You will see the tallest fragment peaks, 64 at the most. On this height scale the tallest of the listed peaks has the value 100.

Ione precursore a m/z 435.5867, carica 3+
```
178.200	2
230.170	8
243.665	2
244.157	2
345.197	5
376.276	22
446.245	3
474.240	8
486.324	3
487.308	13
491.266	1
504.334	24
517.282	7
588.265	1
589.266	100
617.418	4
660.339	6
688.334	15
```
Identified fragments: {"y1 +K(tmt)": 376.276, "y2 +Q": 504.334, "y3 +L": 617.418, "b1 +(tmt)-D": 345.197, "b2 +E": 474.240, "b3 +D": 589.266, "b4 +V": 688.334, "y2-H2O": 486.324, "y2-NH3": 487.308, "y2-NH3²⁺": 244.157, "a2": 446.245, "a4": 660.339, "tag ion": 230.170}
First choice: (tmt)-DEDVLQK(tmt) - high
Precursor error: -0.5 ppm | Share of listed intensity explained: 94% | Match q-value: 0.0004

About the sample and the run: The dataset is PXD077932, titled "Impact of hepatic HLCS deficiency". The sample material stems from Mus musculus. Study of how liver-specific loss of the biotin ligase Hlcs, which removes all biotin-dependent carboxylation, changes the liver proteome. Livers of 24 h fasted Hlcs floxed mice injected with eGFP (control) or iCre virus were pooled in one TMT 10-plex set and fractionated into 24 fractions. The proteins underwent trypsin digestion. MS/MS on Orbitrap Fusion Lumos, fragmentation by HCD.